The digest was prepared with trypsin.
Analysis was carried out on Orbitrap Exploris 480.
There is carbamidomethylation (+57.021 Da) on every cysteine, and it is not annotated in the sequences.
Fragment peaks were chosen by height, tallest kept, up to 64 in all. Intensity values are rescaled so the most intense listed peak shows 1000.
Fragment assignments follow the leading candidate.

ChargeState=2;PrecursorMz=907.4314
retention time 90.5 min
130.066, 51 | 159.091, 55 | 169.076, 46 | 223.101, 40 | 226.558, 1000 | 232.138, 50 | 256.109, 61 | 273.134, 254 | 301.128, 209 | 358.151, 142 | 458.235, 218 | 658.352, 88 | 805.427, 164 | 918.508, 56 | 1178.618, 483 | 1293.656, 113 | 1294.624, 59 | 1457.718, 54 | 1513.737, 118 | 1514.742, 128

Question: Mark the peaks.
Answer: 232.138 is y2 +GR | 458.235 is y4 +PE | 658.352 is y6 +TV | 805.427 is y7 +F | 918.508 is y8 +L | 1178.618 is y10 +PY | 1293.656 is y11 +D | 1513.737 is y13 +GY | 301.128 is b2 +NW | 358.151 is b3 +G | 273.134 is a2 | 159.091 is immonium W | 1514.742 is y13 13C

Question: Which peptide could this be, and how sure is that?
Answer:
#1 NWGYDPYLFTVPEGR, very strong, 99%

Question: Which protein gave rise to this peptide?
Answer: pullulanase (pulA, Q9XDB5, Fervidobacterium pennivorans), residues 425 to 439; the same sequence is also encoded elsewhere (other genes: 2).

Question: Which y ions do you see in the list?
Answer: y2, y4, y6, y7, y8, y10, y11 and y13.

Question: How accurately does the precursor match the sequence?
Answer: The calculated value is m/z 907.4308, and the resulting error is +0.6 ppm.

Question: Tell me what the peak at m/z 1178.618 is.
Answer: mz=1178.618; ion=y10; description=the last 10 residues (PYLFTVPEGR), charge 1+